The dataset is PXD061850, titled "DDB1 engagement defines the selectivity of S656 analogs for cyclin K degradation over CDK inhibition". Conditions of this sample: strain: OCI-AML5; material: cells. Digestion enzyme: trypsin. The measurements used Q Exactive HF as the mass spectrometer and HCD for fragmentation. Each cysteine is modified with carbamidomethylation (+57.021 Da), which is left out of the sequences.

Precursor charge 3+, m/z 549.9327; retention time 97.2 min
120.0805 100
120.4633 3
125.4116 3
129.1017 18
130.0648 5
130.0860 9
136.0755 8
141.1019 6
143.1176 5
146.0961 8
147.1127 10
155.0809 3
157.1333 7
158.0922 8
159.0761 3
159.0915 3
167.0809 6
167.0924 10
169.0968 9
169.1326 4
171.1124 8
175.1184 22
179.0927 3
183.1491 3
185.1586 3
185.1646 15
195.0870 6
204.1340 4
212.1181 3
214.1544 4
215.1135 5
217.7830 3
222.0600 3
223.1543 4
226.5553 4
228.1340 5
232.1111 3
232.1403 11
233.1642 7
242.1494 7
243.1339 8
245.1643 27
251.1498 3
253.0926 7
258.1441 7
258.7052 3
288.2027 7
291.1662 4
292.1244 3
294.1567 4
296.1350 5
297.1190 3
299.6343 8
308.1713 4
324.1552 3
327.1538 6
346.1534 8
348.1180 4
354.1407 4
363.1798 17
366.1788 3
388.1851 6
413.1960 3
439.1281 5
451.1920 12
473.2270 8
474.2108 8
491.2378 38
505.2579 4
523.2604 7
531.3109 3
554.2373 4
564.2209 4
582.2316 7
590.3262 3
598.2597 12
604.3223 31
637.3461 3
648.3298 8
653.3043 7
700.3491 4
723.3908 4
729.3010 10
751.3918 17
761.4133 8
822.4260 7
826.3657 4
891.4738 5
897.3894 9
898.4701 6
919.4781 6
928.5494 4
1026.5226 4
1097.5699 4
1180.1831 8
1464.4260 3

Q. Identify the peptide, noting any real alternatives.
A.
1. FPTHDMPAFIQMGR	0.99

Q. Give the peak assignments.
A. 120.0805: imm(F) | 491.2378: y4 | 604.3223: y5 | 175.1184: y1 | 363.1798: y3 | 751.3918: y6 | 451.1920: internal PTHD | 598.2597: b5 | 232.1403: y2 | 729.3010: b6 | 897.3894: b8 | 169.0968: internal PA | 158.0922: y1-NH3 | 474.2108: y4-NH3 | 299.6343: b5(2+) | 346.1534: y3-NH3 | 473.2270: y4-H2O | 242.1494: internal IQ | 253.0926: internal HD | 822.4260: y7 | 582.2316: internal PTHDM | 919.4781: y8 | 141.1019: internal PA-CO | 215.1135: y2-NH3 | 214.1544: internal IQ-CO | 354.1407: internal THD

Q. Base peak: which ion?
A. The signal at m/z 120.0805 is annotated imm(F): the immonium ion of phenylalanine.